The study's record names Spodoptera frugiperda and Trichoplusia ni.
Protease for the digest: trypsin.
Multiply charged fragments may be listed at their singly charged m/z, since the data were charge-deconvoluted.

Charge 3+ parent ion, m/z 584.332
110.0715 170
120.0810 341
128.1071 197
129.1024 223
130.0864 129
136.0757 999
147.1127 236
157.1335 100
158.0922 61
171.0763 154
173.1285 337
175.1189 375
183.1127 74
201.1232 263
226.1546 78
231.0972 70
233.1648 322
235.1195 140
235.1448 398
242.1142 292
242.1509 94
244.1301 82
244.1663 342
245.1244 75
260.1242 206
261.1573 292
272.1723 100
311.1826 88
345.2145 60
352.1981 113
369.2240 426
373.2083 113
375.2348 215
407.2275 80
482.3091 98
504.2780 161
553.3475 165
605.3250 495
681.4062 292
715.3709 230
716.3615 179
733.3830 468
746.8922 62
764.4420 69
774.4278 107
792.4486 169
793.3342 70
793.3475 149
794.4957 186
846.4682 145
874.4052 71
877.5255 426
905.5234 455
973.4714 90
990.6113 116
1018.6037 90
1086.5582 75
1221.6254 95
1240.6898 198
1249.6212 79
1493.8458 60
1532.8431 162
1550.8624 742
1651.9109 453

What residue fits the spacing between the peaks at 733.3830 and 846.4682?
The difference is 113.0852, which corresponds to leucine or isoleucine (L/I), residue mass 113.0841.

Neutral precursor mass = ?
1749.974 Da, from (m/z − 1.00728) × 3.

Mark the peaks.
m/z 175.12: y1
m/z 375.23: y3
m/z 504.28: y4
m/z 605.33: y5
m/z 733.38: y6
m/z 846.47: y7
m/z 1240.69: y11
m/z 1493.85: y13
m/z 1550.86: y14
m/z 1651.91: y15
m/z 201.12: b2
m/z 905.52: b9
m/z 1018.60: b10
m/z 158.09: y1-NH3
m/z 245.12: y2-NH3
m/z 244.13: y4-NH3^2
m/z 715.37: y6-H2O
m/z 716.36: y6-NH3
m/z 1532.84: y14-H2O
m/z 183.11: b2-H2O
m/z 774.43: b8-H2O
m/z 173.13: a2
m/z 877.53: a9
m/z 990.61: a10
m/z 231.10: int. TE
m/z 242.15: int. IQ
m/z 311.18: int. GPR

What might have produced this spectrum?
VTGPRPPSIIQTELSR
Confidence in the match: near certain

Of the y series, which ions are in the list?
y1, y3, y4, y5, y6, y7, y11, y13, y14 and y15.

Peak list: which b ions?
b2, b9 and b10.